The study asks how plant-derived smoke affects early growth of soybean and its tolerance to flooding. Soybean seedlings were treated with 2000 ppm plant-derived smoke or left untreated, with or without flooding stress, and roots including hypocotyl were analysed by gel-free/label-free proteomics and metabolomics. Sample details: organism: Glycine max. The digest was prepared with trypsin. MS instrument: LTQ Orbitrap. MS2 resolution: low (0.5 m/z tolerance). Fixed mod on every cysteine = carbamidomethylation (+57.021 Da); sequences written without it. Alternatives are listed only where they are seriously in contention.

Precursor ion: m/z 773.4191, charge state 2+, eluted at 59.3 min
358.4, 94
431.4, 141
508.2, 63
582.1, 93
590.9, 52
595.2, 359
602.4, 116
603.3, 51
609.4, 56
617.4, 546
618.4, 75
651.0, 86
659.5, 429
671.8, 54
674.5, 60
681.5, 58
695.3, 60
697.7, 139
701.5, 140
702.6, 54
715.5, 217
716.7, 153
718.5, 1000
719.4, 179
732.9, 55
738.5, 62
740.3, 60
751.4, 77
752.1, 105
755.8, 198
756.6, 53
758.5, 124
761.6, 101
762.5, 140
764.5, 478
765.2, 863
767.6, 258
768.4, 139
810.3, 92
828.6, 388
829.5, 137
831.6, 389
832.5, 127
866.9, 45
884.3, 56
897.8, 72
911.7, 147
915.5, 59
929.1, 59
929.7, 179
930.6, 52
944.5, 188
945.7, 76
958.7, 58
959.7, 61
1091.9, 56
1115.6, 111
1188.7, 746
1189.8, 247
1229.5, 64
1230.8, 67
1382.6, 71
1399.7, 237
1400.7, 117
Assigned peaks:
m/z 431.4: y4
m/z 595.2: y10(2+)
m/z 602.4: b5
m/z 603.3: b5+i
m/z 617.4: y5
m/z 618.4: y5+i
m/z 659.5: y11(2+)
m/z 701.5: y6-NH3
m/z 702.6: y6-NH3+i
m/z 715.5: b6
m/z 718.5: y6
m/z 719.4: y6+i
m/z 764.5: p-H2O(2+)
m/z 828.6: b7
m/z 829.5: b7+i
m/z 831.6: y7
m/z 832.5: y7+i
m/z 944.5: y8
m/z 945.7: y8+i
m/z 1115.6: b9
m/z 1188.7: y10
m/z 1189.8: y10+i
m/z 1399.7: b12
m/z 1400.7: b12+i
Peptide matches:
1. LDEPFLLTWNGIK	very strong, 99%
Mods: none
Precursor error: -0.2 ppm
Bond coverage: 8 of 12
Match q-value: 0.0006
Observed mass: 1544.824 Da
Stretches of unproven order: L1-D2, P4-F5, N10-I12